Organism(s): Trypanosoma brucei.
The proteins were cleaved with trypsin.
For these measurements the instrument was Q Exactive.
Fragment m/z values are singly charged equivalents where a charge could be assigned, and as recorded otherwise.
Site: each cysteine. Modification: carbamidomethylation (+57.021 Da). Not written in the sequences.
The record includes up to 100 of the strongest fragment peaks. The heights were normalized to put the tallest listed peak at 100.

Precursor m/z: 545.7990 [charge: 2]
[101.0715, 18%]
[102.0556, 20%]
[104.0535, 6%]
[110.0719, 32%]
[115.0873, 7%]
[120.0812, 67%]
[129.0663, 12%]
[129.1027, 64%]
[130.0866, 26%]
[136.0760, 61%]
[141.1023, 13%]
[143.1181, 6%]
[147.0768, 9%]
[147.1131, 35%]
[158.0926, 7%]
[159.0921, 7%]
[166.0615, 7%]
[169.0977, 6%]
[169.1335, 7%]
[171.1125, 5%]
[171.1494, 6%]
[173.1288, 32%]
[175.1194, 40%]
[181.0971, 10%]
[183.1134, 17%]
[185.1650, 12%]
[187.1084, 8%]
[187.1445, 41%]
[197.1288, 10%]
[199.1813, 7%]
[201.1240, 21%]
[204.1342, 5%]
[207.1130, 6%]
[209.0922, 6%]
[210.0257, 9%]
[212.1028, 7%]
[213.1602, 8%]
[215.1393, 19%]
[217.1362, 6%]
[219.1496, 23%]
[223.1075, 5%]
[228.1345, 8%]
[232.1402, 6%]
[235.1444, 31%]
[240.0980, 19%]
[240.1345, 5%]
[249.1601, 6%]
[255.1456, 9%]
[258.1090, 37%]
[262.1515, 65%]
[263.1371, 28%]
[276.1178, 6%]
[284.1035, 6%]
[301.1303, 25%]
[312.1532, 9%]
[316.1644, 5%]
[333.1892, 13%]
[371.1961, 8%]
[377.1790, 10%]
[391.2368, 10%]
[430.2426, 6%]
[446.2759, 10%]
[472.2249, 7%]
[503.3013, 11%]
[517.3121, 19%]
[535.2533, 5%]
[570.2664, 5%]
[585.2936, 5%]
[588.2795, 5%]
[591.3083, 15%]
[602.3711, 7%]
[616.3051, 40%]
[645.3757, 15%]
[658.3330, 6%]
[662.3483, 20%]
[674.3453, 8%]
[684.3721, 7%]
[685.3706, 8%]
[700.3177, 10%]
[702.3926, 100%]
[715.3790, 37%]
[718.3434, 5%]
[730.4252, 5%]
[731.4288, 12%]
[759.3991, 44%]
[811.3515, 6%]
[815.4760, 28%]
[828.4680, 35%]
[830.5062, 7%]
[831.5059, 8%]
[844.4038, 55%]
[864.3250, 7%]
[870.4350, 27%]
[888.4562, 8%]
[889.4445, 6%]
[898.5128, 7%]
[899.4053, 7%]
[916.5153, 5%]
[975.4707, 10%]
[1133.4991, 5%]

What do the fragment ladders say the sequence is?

The precursor at m/z 545.7990 with charge 2+ has a neutral mass of 1089.583 Da.

y series, reading in from the C-terminus, initial value water plus a proton (19.018):
y1 175.1194: +156.1016 = R
y2 232.1402: +57.0208 = G
y3 333.1892: +101.0490 = T
y4 446.2759: +113.0867 = L/I
y5 517.3121: +71.0362 = A
y6 645.3757: +128.0636 = Q
y7 702.3926: +57.0169 = G
y8 815.4760: +113.0834 = L/I
y9 916.5153: +101.0393 = T
Subtract the last y ion from the whole peptide (MH+): 174.08 = tentatively S + S

Result: [174.08]TLGQALTGR, incomplete where a mass is shown. Any L could be I.

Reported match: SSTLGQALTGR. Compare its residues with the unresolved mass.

174.08 Da is SS, whose residues add up to 174.064.
Calculated mass 1089.578 Da; observed 1089.583 Da.

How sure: probable
Peak assignments:
ion	m/z
imm. Q	101.0715
a2	147.0768
y1-17	158.0926
y1	175.1194
y2	232.1402
b3-18	258.1090
b3	276.1178
y3-17	316.1644
y3	333.1892
b4-18	371.1961
y4	446.2759
y5	517.3121
y6	645.3757
y7-18	684.3721
y7-17	685.3706
y7	702.3926
y8	815.4760
y9-18	898.5128
y9	916.5153